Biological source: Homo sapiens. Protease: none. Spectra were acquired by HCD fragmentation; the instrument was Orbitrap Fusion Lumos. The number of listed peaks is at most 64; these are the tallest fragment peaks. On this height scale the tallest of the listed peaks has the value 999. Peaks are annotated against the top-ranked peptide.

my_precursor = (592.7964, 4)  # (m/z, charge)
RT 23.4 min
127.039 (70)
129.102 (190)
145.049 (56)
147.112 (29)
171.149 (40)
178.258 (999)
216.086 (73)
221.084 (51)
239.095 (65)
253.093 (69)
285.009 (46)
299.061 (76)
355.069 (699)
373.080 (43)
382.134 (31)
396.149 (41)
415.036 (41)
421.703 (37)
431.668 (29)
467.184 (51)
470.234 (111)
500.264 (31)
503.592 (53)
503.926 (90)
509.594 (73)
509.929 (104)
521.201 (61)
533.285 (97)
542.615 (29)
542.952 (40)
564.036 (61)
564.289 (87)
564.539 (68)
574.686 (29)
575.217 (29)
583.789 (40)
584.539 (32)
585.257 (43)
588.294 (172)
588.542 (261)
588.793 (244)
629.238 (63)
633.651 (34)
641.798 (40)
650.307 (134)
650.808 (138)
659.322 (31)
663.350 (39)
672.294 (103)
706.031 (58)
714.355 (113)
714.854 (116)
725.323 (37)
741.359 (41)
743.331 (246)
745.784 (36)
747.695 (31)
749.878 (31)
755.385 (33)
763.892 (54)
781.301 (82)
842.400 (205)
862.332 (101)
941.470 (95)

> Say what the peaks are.
147.112 y1 | 470.234 y4 | 585.257 y5 | 672.294 y6 | 743.331 y7 | 842.400 y8 | 421.703 y8++ | 941.470 y9 | 706.031 y18+++ | 564.036 y19++++ | 253.093 b2 | 382.134 b3 | 650.307 b10++ | 714.355 b11++ | 763.892 b12++ | 509.594 b12+++ | 542.615 b13+++ | 633.651 b16+++ | 741.359 b19+++ | 129.102 y1-H2O | 725.323 y7-H2O | 641.798 b10-NH3++ | 588.294 precursor-H2O++++ | 588.542 precursor-NH3++++ | 521.201 int(DNYQ) | 509.929 b12+++ iso1 | 542.952 b13+++ iso1 | 564.289 y19++++ iso1 | 564.539 y19++++ iso2 | 588.793 precursor-NH3++++ iso1 | 650.808 b10++ iso1 | 714.854 b11++ iso1

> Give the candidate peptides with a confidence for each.
DHEKRDNYQIKVVASDHGEK
Confidence: 0.99